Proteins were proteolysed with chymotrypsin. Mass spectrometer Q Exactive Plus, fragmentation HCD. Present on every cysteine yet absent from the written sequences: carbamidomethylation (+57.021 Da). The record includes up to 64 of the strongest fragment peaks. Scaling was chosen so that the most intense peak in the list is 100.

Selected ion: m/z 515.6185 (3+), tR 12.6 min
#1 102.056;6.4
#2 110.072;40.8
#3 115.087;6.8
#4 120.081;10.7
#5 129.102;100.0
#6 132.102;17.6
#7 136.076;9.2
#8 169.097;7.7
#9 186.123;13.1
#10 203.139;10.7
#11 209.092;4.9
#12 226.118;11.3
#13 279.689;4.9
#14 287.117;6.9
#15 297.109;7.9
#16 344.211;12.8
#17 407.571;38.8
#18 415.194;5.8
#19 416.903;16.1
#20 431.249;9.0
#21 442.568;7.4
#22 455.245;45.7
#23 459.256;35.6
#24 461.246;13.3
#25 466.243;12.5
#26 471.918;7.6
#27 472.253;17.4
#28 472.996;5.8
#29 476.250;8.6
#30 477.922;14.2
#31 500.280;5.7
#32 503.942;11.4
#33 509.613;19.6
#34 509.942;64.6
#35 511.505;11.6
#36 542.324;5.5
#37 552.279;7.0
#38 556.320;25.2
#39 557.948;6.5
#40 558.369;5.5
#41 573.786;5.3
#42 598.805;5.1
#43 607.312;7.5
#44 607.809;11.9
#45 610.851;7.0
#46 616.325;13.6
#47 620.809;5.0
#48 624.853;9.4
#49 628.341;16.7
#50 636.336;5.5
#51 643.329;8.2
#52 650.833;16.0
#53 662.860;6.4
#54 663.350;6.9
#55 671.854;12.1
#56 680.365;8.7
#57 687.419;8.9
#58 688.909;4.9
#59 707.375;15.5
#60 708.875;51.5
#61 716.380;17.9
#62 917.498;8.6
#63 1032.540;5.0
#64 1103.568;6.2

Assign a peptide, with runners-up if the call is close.
KGKQAN(+0.98)TEERKAAL [99%]

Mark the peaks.
imm E 102.06, y1 132.10, b2-NH3 169.10, b2 186.12, y2 203.14, y5++ 279.69, y6++ 344.21, internal EER 415.19, y8++ 459.26, precursor-H2O+++ 509.61, precursor-NH3+++ 509.94, y5 558.37, y11-H2O++ 607.31, y11-NH3++ 607.81, y11++ 616.33, b6 628.34, b11++ 636.34, b12-H2O++ 662.86, b12-NH3++ 663.35, b12++ 671.85, y12++ 680.37, y6 687.42, b13++ 707.38, y13++ 708.88, y8 917.50, y9 1032.54, y10 1103.57

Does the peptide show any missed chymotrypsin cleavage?
Zero.